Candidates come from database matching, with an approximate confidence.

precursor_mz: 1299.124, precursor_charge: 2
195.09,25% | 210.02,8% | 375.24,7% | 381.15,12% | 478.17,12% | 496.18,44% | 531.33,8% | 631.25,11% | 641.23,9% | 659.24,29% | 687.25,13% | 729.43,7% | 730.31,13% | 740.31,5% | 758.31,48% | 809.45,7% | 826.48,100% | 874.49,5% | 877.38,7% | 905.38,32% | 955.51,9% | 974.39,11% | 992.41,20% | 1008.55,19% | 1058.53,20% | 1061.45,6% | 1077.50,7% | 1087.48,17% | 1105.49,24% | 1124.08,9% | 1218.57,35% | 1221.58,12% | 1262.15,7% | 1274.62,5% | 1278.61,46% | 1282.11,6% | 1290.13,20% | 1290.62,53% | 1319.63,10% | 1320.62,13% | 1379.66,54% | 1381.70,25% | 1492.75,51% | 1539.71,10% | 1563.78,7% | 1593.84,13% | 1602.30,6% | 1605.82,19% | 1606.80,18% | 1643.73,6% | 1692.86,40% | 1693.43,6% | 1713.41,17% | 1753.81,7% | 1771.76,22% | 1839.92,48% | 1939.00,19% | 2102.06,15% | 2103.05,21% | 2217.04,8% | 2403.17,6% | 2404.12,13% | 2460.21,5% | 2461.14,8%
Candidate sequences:
1) HGGEDYVFSLLTGYCEPPTGVSLR | secure
Monoisotopic mass: 2596.2268 Da; Matched intensity: 82%; Backbone bonds with an ion: 18 of 23
Explained peaks: 375.24 = y3 | 531.33 = y5 | 729.43 = y7 | 826.48 = y8 | 955.51 = y9 | 1058.53 = y10 | 1221.58 = y11 | 1278.61 = y12 | 1379.66 = y13 | 1492.75 = y14 | 1605.82 = y15 | 1692.86 = y16 | 1839.92 = y17 | 1939.00 = y18 | 2102.06 = y19 | 2403.17 = y22 | 2460.21 = y23 | 195.09 = b2 | 381.15 = b4 | 496.18 = b5 | 659.24 = b6 | 758.31 = b7 | 905.38 = b8 | 992.41 = b9 | 1105.49 = b10 | 1218.57 = b11 | 1319.63 = b12 | 1539.71 = b14 | 1771.76 = b16 | 809.45 = y8-NH3 | 478.17 = b5-H2O | 641.23 = b6-H2O | 740.31 = b7-H2O | 974.39 = b9-H2O | 1087.48 = b10-H2O | 877.38 = b16-H2O++ | 631.25 = a6 | 730.31 = a7 | 1077.50 = a10 | 1290.13 = precursor-H2O++ | 1290.62 = precursor-NH3++ | 1320.62 = b12 iso1 | 2103.05 = y19 iso1

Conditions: Species listed for the study: Homo sapiens and Mus musculus. Peptides were generated by digestion with trypsin. The instrument was Q Exactive.